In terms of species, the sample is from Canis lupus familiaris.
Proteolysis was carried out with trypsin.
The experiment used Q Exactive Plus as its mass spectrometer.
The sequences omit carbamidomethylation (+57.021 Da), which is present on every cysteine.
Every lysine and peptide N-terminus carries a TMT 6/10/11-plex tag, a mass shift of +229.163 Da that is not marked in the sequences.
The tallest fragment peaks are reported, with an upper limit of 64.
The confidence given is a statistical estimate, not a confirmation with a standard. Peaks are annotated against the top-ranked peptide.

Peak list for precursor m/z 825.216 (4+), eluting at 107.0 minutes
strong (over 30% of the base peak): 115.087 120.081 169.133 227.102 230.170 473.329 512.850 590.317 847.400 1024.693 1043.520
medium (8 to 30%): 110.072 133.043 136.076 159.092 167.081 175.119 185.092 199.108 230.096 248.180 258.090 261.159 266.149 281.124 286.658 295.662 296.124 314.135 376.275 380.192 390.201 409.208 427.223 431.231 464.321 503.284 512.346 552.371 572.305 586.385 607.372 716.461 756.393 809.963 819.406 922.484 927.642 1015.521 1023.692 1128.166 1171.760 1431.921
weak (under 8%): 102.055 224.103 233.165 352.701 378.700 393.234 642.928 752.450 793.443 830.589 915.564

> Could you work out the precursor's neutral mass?
3296.835 Da, calculated as (m/z − 1.00728) × 4.

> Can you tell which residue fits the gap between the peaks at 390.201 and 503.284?
Spacing 113.083 -> leucine or isoleucine (L/I), residue mass 113.084.

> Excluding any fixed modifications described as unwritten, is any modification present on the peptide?
None.

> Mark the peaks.
y1+	376.275
y2+	473.329
y3+	830.589
y4+	927.642
y4++	464.321
y5+	1024.693
y5++	512.850
y6+	1171.760
y6++	586.385
y7++	642.928
y8+	1431.921
y8++	716.461
y17++	1128.166
y17+++	752.450
b1+	390.201
b2+	503.284
b3+	590.317
b5+	847.400
b7+	1043.520
b3-H2O+	572.305
a5+	819.406
a7+	1015.521
int. SP-H2O	167.081
int. SP	185.092
int. PE-CO	199.108
int. PE	227.102
int. PC-CO	230.096
int. FI-CO	233.165
int. PC	258.090
int. FI	261.159
int. PES-H2O	296.124
int. PES	314.135
int. PSVF	431.231
int. PPK	552.371
imm. E	102.055
imm. F	120.081
imm. C(cam)	133.043
cleaved tag	230.170

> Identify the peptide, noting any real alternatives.
CISPCPVPESLGGPSVFIFPPKPK
Estimated confidence: firm, 99%

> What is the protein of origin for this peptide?
Ig-like domain-containing protein (A0A8I3RZV0), residues 239 to 262; number of other genes with the same peptide: 1.

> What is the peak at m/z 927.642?
Peak m/z 927.642 -> y4+: the last 4 residues (PKPK), charge 1+.

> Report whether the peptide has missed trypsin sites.
Zero missed sites.